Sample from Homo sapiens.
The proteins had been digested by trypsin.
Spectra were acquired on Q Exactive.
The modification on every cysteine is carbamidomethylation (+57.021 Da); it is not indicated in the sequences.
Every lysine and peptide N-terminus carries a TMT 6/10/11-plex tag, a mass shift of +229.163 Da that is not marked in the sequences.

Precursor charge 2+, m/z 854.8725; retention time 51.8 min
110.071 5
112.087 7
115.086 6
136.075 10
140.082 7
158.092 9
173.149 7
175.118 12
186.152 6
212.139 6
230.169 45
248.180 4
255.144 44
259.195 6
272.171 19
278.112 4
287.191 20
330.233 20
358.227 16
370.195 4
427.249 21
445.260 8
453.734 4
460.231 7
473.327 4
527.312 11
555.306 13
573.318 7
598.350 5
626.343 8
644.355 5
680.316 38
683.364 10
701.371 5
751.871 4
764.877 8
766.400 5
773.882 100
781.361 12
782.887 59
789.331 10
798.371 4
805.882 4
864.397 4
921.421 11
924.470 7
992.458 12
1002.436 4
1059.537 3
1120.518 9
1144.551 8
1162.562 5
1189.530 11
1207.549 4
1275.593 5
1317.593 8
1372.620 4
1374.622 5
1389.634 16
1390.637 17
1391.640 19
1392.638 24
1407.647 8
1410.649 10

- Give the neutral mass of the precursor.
  It comes to 1707.730 Da, via (m/z − 1.00728) × 2.

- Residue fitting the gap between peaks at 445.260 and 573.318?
  A difference of 128.058 is observed; it matches glutamine (Q), residue mass 128.059.

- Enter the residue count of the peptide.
  A total of 14 residues.

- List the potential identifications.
  GASQAGM(ox)T(ph)GYGMPR
Confidence in the match: fairly confident
Runners-up: GAS(ph)QAGM(ox)TGYGMPR - doubtful
Positional isomers that this scan does not fully resolve.

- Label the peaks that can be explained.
  y1 = 175.118, y2 = 272.171, y4 = 460.231, y6 = 680.316, b1 = 287.191, b2 = 358.227, b3 = 445.260, b4 = 573.318, b5 = 644.355, b6 = 701.371, y1-NH3 = 158.092, y2-NH3 = 255.144, b3-H2O = 427.249, b4-H2O = 555.306, b5-H2O = 626.343, b6-H2O = 683.364, a1 = 259.195, a2 = 330.233, parent-H3PO4^2+ = 805.882, int(GYG) = 278.112, immonium R-NH3 = 112.087, immonium Y = 136.075, intact tag = 230.169

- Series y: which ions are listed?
  y1, y2, y4 and y6.

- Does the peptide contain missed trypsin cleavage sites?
  Zero missed sites.

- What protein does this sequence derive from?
  Transgelin-2 (TAGLN2, P37802), residues 183 to 196 (shared; other genes: 1).

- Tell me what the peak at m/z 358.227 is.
  That peak, m/z 358.227, is b2: the first 2 residues (GA), charge 1+.